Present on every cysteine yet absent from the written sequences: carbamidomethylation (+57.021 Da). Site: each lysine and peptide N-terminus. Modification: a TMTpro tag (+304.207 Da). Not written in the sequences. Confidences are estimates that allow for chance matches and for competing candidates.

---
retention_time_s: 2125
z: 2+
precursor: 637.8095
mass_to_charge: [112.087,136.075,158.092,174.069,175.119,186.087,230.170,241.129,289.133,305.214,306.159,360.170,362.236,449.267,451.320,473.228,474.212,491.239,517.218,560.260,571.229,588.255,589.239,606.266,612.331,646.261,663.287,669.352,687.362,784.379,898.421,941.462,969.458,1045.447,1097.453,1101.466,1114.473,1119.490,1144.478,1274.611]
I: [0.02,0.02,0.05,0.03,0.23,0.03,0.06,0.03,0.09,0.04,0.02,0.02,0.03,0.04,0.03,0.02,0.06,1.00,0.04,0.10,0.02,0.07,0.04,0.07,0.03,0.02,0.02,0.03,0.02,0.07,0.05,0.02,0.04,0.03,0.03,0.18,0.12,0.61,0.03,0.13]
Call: GSYGN[+0.9840]GGAMR
Chance of being right: 99%
Chemical formula: C46[13C]7H84N14[15N]2O18S
Calculated monoisotopic mass: 1273.6046 Da
Intensity explained: 60%
Source protein: ADP-ribosylhydrolase ARH3 (Adprs, Q8CG72)
Organism: Mus musculus
Assigned peaks:
mz,ion
112.087,Imm-R-NH3
136.075,Imm-Y
158.092,y1-NH3
175.119,y1
186.087,int. GGA
289.133,y2-NH3
305.214,tag ion
306.159,y2
360.170,y3-NH3
362.236,b1
449.267,b2
474.212,y5-NH3
491.239,y5
589.239,y6-NH3
606.266,y6
612.331,b3
646.261,y7-NH3
663.287,y7
669.352,b4
784.379,b5
898.421,b7
941.462,a8
969.458,b8
1274.611,precursor

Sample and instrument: Species: Mus musculus. The sample: material: chondrocytes; extract: total protein (unenriched); fraction: 06. Protein cleavage by trypsin. MS used: Orbitrap Fusion Lumos.